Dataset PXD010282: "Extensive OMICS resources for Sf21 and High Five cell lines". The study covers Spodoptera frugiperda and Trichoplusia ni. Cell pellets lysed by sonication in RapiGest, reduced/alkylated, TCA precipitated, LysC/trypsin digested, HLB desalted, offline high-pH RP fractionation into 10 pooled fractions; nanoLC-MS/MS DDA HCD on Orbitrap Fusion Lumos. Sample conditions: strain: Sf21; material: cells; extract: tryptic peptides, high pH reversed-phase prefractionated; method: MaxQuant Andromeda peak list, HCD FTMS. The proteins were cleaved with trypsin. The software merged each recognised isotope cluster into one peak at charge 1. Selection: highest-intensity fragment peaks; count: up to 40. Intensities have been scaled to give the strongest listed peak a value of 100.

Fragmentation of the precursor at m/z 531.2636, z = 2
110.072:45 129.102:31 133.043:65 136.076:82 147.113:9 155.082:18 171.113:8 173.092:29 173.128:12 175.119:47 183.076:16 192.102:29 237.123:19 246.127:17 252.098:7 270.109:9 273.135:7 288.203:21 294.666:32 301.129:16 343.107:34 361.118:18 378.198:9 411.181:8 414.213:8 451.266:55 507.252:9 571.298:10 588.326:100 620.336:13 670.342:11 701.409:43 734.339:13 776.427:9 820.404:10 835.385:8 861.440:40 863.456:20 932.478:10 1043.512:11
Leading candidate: EAC(cam)IHYIR, probability 0.99
Modifications: carbamidomethylation on C3
Elemental formula: C46H72N14O13S
Mass error: +0.2 ppm
Bonds covered: 7 of 7
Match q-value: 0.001
Neutral mass: 1060.513 Da
Order taken from the database: none
Peak assignments: immonium H 110.072, immonium C(cam) 133.043, immonium Y 136.076, a2+ 173.092, y1+ 175.119, b2-H2O+ 183.076, internal HY-CO 273.135, y2+ 288.203, y4++ 294.666, internal HY 301.129, b3-H2O+ 343.107, b3+ 361.118, internal C(cam)IH 411.181, internal IHY 414.213, y3+ 451.266, y4-NH3+ 571.298, y4+ 588.326, y5+ 701.409, y6+ 861.440, y7+ 932.478